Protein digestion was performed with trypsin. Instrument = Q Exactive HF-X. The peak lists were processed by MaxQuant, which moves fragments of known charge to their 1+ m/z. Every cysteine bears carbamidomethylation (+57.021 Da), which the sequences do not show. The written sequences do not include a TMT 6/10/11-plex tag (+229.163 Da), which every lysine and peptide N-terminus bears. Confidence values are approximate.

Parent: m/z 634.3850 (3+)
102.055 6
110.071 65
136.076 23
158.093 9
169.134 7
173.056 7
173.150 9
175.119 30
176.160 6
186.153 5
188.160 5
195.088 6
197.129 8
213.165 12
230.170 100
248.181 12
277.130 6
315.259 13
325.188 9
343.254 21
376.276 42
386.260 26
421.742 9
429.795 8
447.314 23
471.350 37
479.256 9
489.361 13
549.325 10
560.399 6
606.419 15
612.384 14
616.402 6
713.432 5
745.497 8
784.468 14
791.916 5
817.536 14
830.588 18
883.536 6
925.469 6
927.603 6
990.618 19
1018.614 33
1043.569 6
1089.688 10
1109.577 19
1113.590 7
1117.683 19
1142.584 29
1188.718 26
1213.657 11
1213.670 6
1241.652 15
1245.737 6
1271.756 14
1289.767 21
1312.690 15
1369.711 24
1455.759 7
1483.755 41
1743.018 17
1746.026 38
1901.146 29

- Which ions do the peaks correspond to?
    175.119 y1
  612.384 y5
  713.432 y6
  784.468 y7
  883.536 y8
  1043.569 y9
  1213.670 y11
  745.497 b3
  429.795 b4^2+
  1018.614 b5
  1117.683 b6
  1188.718 b7
  1289.767 b8
  158.093 y1-NH3
  1271.756 b8-H2O
  990.618 a5
  1089.688 a6
  1901.146 precursor
  325.188 internal PVQ
  230.170 whole tag

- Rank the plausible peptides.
  TKGLCVATPVQLR
Estimated confidence: 0.99